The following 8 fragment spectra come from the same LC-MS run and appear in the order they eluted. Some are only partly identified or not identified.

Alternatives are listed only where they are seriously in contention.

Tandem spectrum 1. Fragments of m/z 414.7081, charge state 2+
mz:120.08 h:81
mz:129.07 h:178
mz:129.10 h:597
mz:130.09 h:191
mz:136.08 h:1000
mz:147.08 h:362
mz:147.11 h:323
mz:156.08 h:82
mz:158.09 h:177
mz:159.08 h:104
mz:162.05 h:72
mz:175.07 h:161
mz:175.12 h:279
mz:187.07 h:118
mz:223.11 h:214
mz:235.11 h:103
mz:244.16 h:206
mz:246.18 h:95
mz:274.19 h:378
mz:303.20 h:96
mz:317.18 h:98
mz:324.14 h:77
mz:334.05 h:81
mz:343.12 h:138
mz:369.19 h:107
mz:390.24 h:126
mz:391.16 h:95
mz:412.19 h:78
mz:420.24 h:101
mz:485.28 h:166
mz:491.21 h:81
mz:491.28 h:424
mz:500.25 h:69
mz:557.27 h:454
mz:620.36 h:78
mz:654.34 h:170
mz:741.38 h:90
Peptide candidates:
  SSYASSVK - high
Molecular formula: C35H57N9O14
Share of listed intensity explained: 53%
Bonds covered: 6 of 7
Measured neutral mass: 827.402 Da
Termini: one end was not made by the enzyme
Explained peaks: 129.10 -> y(1)-H2O, 130.09 -> y(1)-NH3, 136.08 -> immonium Y, 147.08 -> a(2), 147.11 -> y(1), 159.08 -> AS internal, 175.07 -> b(2), 235.11 -> YA internal, 246.18 -> y(2), 391.16 -> b(4)-H2O, 420.24 -> y(4), 491.28 -> y(5), 654.34 -> y(6), 741.38 -> y(7)

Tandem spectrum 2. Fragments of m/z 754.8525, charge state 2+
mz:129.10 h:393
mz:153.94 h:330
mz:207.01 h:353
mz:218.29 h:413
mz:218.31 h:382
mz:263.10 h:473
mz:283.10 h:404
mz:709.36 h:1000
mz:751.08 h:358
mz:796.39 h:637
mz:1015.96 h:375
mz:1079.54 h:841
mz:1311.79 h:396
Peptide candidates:
  EGNEPSVSPPPARDG - low
Measured neutral mass: 1507.690 Da
Explained peaks: 283.10 -> b(3)-H2O, 709.36 -> y(7), 796.39 -> y(8), 1079.54 -> y(11)

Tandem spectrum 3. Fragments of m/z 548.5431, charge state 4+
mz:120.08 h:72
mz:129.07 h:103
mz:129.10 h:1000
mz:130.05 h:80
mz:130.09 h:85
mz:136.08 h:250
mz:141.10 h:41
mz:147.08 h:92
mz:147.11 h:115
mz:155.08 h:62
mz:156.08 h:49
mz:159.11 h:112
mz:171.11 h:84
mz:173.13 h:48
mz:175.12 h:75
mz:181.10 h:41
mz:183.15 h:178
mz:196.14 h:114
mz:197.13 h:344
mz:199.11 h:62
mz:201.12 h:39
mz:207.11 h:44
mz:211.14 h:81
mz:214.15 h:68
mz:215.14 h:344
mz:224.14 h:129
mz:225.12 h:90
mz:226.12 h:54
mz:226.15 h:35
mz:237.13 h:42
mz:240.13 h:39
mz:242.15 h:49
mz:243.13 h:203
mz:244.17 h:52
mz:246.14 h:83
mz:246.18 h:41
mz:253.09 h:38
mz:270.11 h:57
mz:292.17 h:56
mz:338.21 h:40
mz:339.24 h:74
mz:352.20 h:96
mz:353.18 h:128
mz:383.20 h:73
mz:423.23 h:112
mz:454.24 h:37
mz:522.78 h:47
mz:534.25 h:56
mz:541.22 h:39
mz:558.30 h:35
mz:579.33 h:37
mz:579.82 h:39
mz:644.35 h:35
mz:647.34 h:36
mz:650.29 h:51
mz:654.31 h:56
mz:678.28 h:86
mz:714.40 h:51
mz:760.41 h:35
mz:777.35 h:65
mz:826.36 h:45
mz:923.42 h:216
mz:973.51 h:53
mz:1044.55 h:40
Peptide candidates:
  QLQAYKPTPIKPGDAEAHVQ - fairly high
Molecular formula: C98H155N27O30
Share of listed intensity explained: 32%
Bonds covered: 7 of 19
Measured neutral mass: 2190.143 Da
Termini: one end was not made by the enzyme
Explained peaks: 129.07 -> y(1)-H2O, 130.05 -> y(1)-NH3, 136.08 -> immonium Y, 147.08 -> y(1), 214.15 -> a(2), 224.14 -> b(2)-H2O, 225.12 -> b(2)-NH3, 242.15 -> b(2), 246.14 -> y(2), 270.11 -> PGD internal, 339.24 -> PIK internal, 352.20 -> b(3)-H2O, 353.18 -> b(3)-NH3, 383.20 -> y(3), 423.23 -> b(4)-H2O, 454.24 -> y(4), 541.22 -> PGDAEA internal, 654.31 -> y(6), 714.40 -> b(6)-H2O, 760.41 -> b(14)-H2O^2, 923.42 -> y(9), 973.51 -> b(18)^2

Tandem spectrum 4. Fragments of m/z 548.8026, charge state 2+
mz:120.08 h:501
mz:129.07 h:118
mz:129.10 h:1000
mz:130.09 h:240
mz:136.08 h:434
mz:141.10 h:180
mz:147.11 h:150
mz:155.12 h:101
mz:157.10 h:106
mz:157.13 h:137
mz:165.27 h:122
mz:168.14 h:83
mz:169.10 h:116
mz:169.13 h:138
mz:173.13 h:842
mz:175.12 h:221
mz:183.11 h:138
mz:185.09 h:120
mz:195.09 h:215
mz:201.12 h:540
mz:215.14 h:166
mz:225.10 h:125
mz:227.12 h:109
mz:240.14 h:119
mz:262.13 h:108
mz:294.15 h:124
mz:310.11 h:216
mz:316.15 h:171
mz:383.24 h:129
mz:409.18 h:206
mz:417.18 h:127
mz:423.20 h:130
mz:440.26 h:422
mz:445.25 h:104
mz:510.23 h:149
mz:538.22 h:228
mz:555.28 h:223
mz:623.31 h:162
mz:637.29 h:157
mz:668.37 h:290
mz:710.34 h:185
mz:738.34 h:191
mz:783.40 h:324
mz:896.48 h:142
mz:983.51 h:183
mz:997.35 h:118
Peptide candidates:
  ISLDIDGHVK - high
Molecular formula: C48H81N13O16
Share of listed intensity explained: 54%
Bonds covered: 8 of 9
Measured neutral mass: 1095.591 Da
Termini: one end was not made by the enzyme
Explained peaks: 129.10 -> y(1)-H2O, 130.09 -> y(1)-NH3, 147.11 -> y(1), 173.13 -> a(2), 183.11 -> b(2)-H2O, 201.12 -> b(2), 294.15 -> GHV internal, 310.11 -> DGH internal, 316.15 -> SLD internal, 383.24 -> y(3), 409.18 -> DGHV internal, 423.20 -> IDGH internal, 440.26 -> y(4), 555.28 -> y(5), 668.37 -> y(6), 783.40 -> y(7), 896.48 -> y(8), 983.51 -> y(9)

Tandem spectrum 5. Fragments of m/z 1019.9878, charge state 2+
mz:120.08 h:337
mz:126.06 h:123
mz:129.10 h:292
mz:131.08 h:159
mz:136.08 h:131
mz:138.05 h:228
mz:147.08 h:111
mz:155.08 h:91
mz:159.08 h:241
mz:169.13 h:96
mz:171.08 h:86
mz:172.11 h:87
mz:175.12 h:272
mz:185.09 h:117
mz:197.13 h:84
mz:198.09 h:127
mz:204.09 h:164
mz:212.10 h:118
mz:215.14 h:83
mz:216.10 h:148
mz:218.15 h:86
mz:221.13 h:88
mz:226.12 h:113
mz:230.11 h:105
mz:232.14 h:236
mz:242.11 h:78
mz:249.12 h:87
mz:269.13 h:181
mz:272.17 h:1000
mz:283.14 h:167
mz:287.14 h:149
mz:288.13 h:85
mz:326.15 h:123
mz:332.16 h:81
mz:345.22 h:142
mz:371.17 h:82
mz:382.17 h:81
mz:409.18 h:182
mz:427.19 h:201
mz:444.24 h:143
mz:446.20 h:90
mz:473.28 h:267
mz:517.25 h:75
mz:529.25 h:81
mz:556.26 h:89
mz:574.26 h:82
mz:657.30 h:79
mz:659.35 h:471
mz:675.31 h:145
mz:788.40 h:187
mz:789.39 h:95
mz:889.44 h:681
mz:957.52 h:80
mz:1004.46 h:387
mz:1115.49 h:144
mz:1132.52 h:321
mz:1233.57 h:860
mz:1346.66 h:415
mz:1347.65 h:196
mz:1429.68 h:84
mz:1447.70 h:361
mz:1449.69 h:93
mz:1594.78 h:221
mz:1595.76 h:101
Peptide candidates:
  SAAGGTFTLTQDTEGEQLGR - high
Molecular formula: C84H135N25O34
Share of listed intensity explained: 64%
Bonds covered: 16 of 19
Measured neutral mass: 2037.961 Da
Termini: one end was not made by the enzyme
Explained peaks: 120.08 -> immonium F, 131.08 -> a(2), 159.08 -> b(2), 175.12 -> y(1), 197.13 -> TL-H2O internal, 198.09 -> GGT-H2O internal, 212.10 -> b(3)-H2O, 215.14 -> TL internal, 216.10 -> GGT internal, 221.13 -> TF-CO internal, 230.11 -> b(3), 232.14 -> y(2), 249.12 -> TF internal, 269.13 -> b(4)-H2O, 287.14 -> b(4), 326.15 -> b(5)-H2O, 345.22 -> y(3), 427.19 -> b(6)-H2O, 444.24 -> TLTQ internal, 473.28 -> y(4), 574.26 -> b(7)-H2O, 659.35 -> y(6), 675.31 -> b(8)-H2O, 788.40 -> y(7), 789.39 -> y(14)-NH3^2, 889.44 -> y(8), 1004.46 -> y(9), 1115.49 -> y(10)-NH3, 1132.52 -> y(10), 1233.57 -> y(11), 1346.66 -> y(12), 1429.68 -> y(13)-H2O, 1447.70 -> y(13), 1594.78 -> y(14)

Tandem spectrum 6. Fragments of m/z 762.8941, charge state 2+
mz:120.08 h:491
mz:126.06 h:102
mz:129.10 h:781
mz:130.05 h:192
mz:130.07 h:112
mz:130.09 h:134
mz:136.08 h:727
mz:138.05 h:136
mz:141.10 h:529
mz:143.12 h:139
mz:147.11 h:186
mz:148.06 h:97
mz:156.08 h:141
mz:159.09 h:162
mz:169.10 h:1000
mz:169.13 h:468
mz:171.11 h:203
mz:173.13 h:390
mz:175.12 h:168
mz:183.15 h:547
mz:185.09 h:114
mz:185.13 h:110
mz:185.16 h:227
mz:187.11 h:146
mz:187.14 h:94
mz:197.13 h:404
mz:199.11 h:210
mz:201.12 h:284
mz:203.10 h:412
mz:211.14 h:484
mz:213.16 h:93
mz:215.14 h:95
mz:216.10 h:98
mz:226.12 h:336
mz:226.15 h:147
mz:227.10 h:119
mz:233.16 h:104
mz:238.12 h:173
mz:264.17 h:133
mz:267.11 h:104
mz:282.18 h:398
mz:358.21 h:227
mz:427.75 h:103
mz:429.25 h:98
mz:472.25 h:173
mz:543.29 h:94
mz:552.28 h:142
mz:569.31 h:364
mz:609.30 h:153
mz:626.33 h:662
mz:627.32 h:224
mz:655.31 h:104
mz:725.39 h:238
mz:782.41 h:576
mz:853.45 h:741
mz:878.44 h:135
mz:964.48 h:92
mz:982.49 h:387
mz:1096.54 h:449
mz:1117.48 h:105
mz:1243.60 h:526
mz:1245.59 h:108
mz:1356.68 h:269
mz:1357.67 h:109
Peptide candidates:
  APLFNEAGVGPPARE - high
Molecular formula: C68H105N19O21
Share of listed intensity explained: 54%
Bonds covered: 11 of 14
Measured neutral mass: 1523.774 Da
Termini: one end was not made by the enzyme
Explained peaks: 120.08 -> immonium F, 130.05 -> y(1)-H2O, 141.10 -> a(2), 148.06 -> y(1), 169.10 -> b(2), 183.15 -> PL-CO internal, 211.14 -> PL internal, 264.17 -> b(3)-H2O, 282.18 -> b(3), 358.21 -> PLF internal, 429.25 -> b(4), 472.25 -> y(4), 543.29 -> b(5), 552.28 -> y(5)-NH3, 569.31 -> y(5), 609.30 -> y(6)-NH3, 626.33 -> y(6), 655.31 -> b(6)-NH3, 725.39 -> y(7), 782.41 -> y(8), 853.45 -> y(9), 964.48 -> y(10)-H2O, 982.49 -> y(10), 1096.54 -> y(11), 1243.60 -> y(12), 1356.68 -> y(13)

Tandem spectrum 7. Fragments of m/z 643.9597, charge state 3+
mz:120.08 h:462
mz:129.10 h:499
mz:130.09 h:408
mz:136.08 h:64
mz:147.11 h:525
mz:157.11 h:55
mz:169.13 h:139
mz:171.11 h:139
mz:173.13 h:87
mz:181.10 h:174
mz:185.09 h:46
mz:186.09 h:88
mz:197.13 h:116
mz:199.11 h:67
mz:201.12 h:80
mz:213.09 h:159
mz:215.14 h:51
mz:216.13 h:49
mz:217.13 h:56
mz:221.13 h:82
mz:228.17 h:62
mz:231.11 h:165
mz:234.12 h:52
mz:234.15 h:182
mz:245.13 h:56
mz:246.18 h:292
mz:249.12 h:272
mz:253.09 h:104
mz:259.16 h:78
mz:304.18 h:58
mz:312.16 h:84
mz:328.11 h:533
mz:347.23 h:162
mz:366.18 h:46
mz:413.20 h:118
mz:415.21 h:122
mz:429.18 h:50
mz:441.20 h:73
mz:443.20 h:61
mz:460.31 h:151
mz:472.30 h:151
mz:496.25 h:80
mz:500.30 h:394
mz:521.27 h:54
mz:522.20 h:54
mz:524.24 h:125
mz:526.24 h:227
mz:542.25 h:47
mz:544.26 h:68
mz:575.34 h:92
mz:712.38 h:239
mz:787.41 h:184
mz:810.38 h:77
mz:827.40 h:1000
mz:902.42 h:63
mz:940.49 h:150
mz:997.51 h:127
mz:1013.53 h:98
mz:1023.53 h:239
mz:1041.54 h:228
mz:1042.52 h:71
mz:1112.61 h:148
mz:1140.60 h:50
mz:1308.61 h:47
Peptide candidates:
  EFPTFPDGHDYKFDSK - fairly high
Molecular formula: C90H120N20O28
Share of listed intensity explained: 30%
Bonds covered: 6 of 15
Measured neutral mass: 1928.857 Da
Termini: one end was not made by the enzyme
Explained peaks: 120.08 -> immonium F, 129.10 -> y(1)-H2O, 130.09 -> y(1)-NH3, 136.08 -> immonium Y, 147.11 -> y(1), 216.13 -> y(2)-H2O, 234.15 -> y(2), 249.12 -> a(2), 443.20 -> y(7)-NH3^2, 496.25 -> y(4), 522.20 -> PDGHD internal, 544.26 -> HDYK internal, 787.41 -> y(6), 902.42 -> y(7), 1308.61 -> y(11)

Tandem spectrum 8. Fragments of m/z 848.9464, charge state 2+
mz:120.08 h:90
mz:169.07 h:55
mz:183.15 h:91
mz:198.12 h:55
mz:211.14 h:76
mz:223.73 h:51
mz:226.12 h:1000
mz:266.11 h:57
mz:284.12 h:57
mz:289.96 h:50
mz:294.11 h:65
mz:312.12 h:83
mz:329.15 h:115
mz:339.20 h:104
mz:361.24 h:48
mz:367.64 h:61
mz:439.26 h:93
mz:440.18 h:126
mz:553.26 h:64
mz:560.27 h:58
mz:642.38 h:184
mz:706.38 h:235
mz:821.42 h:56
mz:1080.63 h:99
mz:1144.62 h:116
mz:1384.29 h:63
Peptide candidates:
  (+27.99)-GEPQLPLLDPTM(+15.99)TIK - low
Measured neutral mass: 1695.878 Da
Explained peaks: 284.12 -> a(3), 294.11 -> b(3)-H2O, 312.12 -> b(3), 339.20 -> PQL internal, 361.24 -> y(3), 439.26 -> PLLD internal, 440.18 -> b(4), 553.26 -> b(5), 560.27 -> PTM(+15.99)TI internal, 642.38 -> y(6)-CH4SO, 706.38 -> y(6), 1080.63 -> y(10)-CH4SO, 1144.62 -> y(10)

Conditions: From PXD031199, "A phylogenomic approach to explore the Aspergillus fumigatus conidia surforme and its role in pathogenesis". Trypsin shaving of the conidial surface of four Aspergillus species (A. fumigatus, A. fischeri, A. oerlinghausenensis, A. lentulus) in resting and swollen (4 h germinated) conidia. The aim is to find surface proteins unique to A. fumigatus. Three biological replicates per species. Sample conditions: material: conidial surface peptides (trypsin shaving); medium: potato dextrose agar. Enzyme used for proteolysis: trypsin. Acquired on Q Exactive HF.